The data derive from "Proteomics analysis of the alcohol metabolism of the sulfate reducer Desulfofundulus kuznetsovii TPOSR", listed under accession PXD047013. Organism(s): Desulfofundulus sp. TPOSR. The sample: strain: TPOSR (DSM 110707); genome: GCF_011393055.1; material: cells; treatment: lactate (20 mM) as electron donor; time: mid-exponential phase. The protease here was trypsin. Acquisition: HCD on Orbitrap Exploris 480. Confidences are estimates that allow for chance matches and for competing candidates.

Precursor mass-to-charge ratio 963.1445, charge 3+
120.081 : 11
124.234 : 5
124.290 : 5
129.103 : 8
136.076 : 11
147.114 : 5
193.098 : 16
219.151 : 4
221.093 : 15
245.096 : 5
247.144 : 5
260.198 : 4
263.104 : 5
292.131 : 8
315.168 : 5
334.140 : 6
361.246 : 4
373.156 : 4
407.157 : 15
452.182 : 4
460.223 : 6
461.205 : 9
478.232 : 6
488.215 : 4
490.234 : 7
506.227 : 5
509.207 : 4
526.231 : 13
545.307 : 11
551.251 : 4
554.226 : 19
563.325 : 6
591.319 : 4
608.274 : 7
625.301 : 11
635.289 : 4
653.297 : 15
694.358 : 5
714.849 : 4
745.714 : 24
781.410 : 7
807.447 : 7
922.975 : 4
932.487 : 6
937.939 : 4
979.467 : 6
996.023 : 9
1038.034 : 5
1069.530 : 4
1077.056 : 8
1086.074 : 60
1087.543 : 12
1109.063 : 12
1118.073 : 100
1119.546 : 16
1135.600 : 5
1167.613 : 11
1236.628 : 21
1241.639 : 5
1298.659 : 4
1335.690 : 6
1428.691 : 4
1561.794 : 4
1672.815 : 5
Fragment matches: {"y20++": 1118.073, "y20-CH4SO++": 1086.074, "b5": 554.226, "a2": 193.098, "b6": 653.297, "b4": 407.157, "b2": 221.093, "a5": 526.231, "y20-H2O++": 1109.063, "y21++": 1167.613, "a6": 625.301, "immonium F": 120.081, "immonium Y": 136.076, "y18++": 996.023, "b3": 292.131, "y1-H2O": 129.103, "y13++": 781.410, "y6": 807.447, "ADF internal": 334.140, "DF internal": 263.104, "PM[+15.9949] internal": 245.096, "y21-CH4SO++": 1135.600, "y1": 147.114, "FV internal": 247.144, "y5": 694.358, "FV-CO internal": 219.151, "PM[+15.9949]GA internal": 373.156, "y13": 1561.794, "y2": 260.198, "y3": 361.246, "y16-H2O++": 922.975, "b6-H2O": 635.289, "y19++": 1069.530, "y23++": 1298.659}
Sequence: GYADFVPM[+15.9949]GASTIPLRGSEDIM[+15.9949]WTIK (80%) / GYADFVPM[+15.9949]GASTIPLRGSEDIMW[+15.9949]TIK (20%)
Same sequence; the site is what is uncertain.
Observed mass: 2886.412 Da